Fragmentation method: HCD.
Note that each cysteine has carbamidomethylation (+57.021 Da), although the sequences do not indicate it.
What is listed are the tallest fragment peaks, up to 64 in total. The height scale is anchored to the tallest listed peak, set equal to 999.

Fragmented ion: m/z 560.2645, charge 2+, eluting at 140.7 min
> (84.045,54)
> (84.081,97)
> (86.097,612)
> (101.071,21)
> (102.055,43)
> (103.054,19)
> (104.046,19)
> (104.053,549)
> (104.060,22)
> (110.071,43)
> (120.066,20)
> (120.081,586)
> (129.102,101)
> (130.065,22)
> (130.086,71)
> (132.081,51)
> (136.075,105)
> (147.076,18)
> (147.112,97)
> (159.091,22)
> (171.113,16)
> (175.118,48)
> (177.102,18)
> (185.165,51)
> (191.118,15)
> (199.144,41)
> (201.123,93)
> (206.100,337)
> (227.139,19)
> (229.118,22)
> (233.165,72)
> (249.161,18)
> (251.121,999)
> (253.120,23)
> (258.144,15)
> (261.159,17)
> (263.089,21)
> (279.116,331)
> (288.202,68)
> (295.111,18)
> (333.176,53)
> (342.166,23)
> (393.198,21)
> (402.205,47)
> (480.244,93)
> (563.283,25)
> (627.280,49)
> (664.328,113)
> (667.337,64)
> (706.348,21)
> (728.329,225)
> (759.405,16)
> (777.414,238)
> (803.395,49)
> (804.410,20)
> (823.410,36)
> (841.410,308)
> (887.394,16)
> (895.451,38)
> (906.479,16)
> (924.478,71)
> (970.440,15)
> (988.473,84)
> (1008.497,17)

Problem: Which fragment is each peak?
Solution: 84.05: Imm-E-H2O, 84.08: Imm-K-NH3, 86.10: Imm-L/I, 102.06: Imm-E, 104.05: Imm-M, 120.08: Imm-F, 129.10: y1-H2O, 130.09: y1-NH3, 147.11: y1, 233.17: int FL-CO, 251.12: a2, 258.14: y2-H2O, 261.16: int FL, 279.12: b2, 295.11: int M[+15.9949]F, 333.18: y3, 480.24: y4, 563.28: y5-CH4SO, 627.28: y5, 664.33: y6-CH4SO, 728.33: y6, 777.41: y7-CH4SO, 841.41: y7, 924.48: y8-CH4SO, 988.47: y8

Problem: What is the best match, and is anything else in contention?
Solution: MFLTM[+15.9949]FGEK
Match confidence: 99%
Other contenders: none found

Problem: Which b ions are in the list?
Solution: b2.

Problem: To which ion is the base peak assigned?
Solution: m/z: 251.121 | Ion: a2 | Description: the first 2 residues (MF), charge 1+, minus CO

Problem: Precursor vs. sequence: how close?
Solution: Computed m/z 560.2643, giving +0.4 ppm error.

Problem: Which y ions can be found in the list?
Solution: y1, y3, y4, y5, y6, y7 and y8.